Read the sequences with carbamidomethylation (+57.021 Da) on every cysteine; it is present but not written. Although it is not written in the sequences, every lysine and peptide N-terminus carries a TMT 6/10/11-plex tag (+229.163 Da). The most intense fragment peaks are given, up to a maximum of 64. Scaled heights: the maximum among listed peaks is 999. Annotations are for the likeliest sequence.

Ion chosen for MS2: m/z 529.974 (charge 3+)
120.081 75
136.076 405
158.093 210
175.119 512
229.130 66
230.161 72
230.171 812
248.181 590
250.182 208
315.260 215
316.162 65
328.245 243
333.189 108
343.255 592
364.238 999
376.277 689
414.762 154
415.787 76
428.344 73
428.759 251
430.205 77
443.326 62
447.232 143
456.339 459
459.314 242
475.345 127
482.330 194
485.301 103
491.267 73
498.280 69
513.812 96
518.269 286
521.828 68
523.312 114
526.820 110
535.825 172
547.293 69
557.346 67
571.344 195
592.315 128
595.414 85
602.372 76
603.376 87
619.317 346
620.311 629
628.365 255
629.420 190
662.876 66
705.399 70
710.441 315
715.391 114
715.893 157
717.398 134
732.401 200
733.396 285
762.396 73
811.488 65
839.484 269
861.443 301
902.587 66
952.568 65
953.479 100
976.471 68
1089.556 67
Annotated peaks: 175.119 -> y1 +R; 333.189 -> y3 +SA; 447.232 -> y4 +N; 518.269 -> y5 +A; 619.317 -> y6 +T; 732.401 -> y7 +L; 861.443 -> y8 +Q[Deamidated]; 976.471 -> y9 +D; 1089.556 -> y10 +L; 343.255 -> b1 +L; 250.182 -> b2++ +R; 364.238 -> b4++ +LD; 428.759 -> b5++ +Q[Deamidated]; 485.301 -> b6++ +L; 535.825 -> b7++ +T; 571.344 -> b8++ +A; 628.365 -> b9++ +N; 158.093 -> y1-NH3; 229.130 -> y2-NH3; 316.162 -> y3-NH3; 430.205 -> y4-NH3; 482.330 -> b2-NH3; 595.414 -> b3-NH3; 710.441 -> b4-NH3; 839.484 -> b5-NH3; 952.568 -> b6-NH3; 526.820 -> b7-H2O++; 662.876 -> b10-H2O++; 315.260 -> a1; 230.171 -> whole tag
Leading candidate: LRLDQ[Deamidated]LTANSAR
Estimated confidence: 99%
Modified residues: deamidation on Q5 | Elemental formula: C64[13C]4H119N20[15N]O22 | Calculated mass: 1586.8943 Da | Protein match: Glial fibrillary acidic protein (Gfap, P03995) | Location: 122-133 | Organism: Mus musculus

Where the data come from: Material from Mus musculus was analysed. The sample: material: spinal cord, Triton X-100 insoluble fraction; extract: 0.5% Triton X-100 insoluble fraction. Digestion protease: trypsin. Instrument = Orbitrap Fusion Lumos.